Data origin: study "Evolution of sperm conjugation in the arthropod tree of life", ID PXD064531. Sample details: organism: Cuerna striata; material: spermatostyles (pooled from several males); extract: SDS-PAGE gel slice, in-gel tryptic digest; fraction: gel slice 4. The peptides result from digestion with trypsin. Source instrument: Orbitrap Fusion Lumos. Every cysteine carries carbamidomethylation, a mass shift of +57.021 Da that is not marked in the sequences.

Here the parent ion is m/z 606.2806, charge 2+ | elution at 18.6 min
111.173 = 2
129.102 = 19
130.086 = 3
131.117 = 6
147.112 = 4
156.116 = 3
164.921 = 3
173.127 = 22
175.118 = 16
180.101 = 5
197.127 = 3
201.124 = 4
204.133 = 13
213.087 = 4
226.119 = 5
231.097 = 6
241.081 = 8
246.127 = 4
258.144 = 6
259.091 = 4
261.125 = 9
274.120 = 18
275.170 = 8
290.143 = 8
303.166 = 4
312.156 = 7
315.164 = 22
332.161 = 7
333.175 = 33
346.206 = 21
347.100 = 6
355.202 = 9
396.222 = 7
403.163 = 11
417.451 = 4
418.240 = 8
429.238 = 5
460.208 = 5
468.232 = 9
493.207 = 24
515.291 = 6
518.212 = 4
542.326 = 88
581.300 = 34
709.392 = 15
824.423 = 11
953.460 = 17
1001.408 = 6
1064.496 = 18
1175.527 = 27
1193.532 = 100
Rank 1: EEEDKYKDR 99%
Mods: none
Elemental formula: C50H78N14O21
Monoisotopic mass: 1210.5466 Da
Precursor mass error: +0.0 ppm
Intensity explained: 24%
Ions assigned: 175.118 y1, 231.097 a2, 241.081 b2-H2O, 259.091 b2, 290.143 y2, 355.202 y5²⁺, 418.240 y3, 468.232 y7-H2O²⁺, 581.300 y4, 709.392 y5, 824.423 y6, 953.460 y7, 1064.496 y8-H2O